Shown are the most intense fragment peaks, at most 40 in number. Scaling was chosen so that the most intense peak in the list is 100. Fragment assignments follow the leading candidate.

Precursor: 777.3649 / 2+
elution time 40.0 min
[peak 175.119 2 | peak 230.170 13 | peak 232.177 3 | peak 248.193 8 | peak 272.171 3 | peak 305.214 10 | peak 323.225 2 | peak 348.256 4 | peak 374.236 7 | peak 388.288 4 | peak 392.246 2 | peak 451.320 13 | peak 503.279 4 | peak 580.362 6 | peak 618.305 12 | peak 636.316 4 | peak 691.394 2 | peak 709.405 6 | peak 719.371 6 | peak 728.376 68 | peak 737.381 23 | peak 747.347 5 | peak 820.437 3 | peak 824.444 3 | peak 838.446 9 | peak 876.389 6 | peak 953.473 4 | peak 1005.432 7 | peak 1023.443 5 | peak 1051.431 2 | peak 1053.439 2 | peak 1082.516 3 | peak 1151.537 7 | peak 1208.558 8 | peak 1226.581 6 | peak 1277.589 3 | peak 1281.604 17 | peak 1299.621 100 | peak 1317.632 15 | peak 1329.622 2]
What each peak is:
| m/z | ion |
|---|---|
| 451.320 | y1 +K[TMTpro] |
| 580.362 | y2 +E |
| 709.405 | y3 +E |
| 953.473 | y5 +ED |
| 1082.516 | y6 +E |
| 691.394 | y3-18 |
| 503.279 | b2-98 |
| 747.347 | b4-98 |
| 876.389 | b5-98 |
| 1005.432 | b6-98 |
| 728.376 | parent-98^2 |
| 305.214 | tag ion |
Rank 1: [TMTpro]-S[Phospho]EEDEEK[TMTpro]
How sure: 0.50
Next best: [TMTpro]-S[Phospho]EDEEEK[TMTpro] (0.45)
Two adjacent residues could be the other way round.

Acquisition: Species of origin: Mus musculus. Conditions of this sample: material: chondrocytes; extract: phosphopeptide enriched (Fe-NTA); fraction: 11. Proteins were digested with trypsin. These spectra were measured on Orbitrap Fusion Lumos.